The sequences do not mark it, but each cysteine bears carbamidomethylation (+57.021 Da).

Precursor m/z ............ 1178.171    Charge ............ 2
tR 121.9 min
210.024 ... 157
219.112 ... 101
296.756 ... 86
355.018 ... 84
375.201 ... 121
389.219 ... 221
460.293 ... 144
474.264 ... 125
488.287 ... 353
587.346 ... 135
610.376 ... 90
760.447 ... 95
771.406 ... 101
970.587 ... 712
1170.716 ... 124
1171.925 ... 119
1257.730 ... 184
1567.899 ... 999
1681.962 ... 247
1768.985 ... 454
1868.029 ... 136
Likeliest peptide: AFIGVVSNPVNSTVPIAAETLKK
How sure: 0.90
PTMs: none
Elemental formula: C107H179N27O32
Monoisotopic mass: 2354.3209 Da
Bonds covered: 10 of 22
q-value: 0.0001
Observed mass: 2354.327 Da
Order not shown by the fragments: A1-F2, I3-G4, P9-N11, T13-V14, P15-I16, A17-K23
Explained peaks:
760.447	y7
970.587	y9
1170.716	y11
1257.730	y12
1567.899	y15
1681.962	y16
1768.985	y17
1868.029	y18
219.112	b2
389.219	b4
488.287	b5
587.346	b6
771.406	b8-NH3
460.293	a5

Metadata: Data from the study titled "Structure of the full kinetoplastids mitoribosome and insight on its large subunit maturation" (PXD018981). Species listed for the study: Leishmania tarentolae and Trypanosoma cruzi cruzi. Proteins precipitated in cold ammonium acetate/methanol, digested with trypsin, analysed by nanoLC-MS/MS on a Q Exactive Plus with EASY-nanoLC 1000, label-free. enzyme=trypsin.